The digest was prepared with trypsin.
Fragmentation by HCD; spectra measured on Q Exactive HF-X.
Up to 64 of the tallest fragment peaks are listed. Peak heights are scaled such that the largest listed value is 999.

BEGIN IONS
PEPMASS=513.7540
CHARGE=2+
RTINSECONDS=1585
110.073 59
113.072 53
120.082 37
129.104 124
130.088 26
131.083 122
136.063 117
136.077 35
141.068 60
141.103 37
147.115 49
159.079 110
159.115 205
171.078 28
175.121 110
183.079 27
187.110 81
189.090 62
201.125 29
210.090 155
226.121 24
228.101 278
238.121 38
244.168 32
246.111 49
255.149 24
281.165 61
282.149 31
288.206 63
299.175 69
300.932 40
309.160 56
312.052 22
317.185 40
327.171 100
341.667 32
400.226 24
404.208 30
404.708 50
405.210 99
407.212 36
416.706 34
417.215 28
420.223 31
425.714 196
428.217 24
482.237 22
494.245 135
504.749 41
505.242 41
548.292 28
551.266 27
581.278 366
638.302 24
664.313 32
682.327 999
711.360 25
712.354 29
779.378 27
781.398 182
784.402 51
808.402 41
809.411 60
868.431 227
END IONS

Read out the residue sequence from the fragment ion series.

The precursor appears at m/z 513.7540 with charge 2+; its neutral mass is 1025.493 Da.

Starting from water plus a proton (19.018), the y series reads from the C-terminus:
y1 175.121: +156.103 = R
y3 407.212: +232.091 = a gap, perhaps M + T
y4 494.245: +87.033 = S
y5 581.278: +87.033 = S
y6 682.327: +101.049 = T
y7 781.398: +99.071 = V
y8 868.431: +87.033 = S
Step from the final y ion to the whole peptide (MH+): 158.07 = a gap, perhaps A + S, or G + T

For the b series, read from the N-terminus and start from a proton (1.007):
b2 159.079: +158.072 = a gap, perhaps A + S, or G + T
b3 246.111: +87.032 = S

Sequence with mass gaps: [gap 158.072]SVTSS[gap 232.091]R.

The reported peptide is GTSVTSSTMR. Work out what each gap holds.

158.072: GT, 158.069 by calculation
232.091: TM, 232.088 by calculation
Whole peptide: calculated 1025.481 Da, measured 1025.493.

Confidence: very high
Peak identities: 131.083 = a2; 141.068 = b2-18; 159.079 = b2; 159.115 = int(SV-28); 171.078 = int(TS-18); 175.121 = y1; 187.110 = int(SV); 189.090 = int(TS); 201.125 = int(VT); 228.101 = b3-18; 246.111 = b3; 327.171 = b4-18; 341.667 = y6^2+; 407.212 = y3; 425.714 = y8-18^2+; 428.217 = b5-18; 494.245 = y4; 504.749 = p-18^2+; 505.242 = p-17^2+; 581.278 = y5; 664.313 = y6-18; 682.327 = y6; 781.398 = y7; 868.431 = y8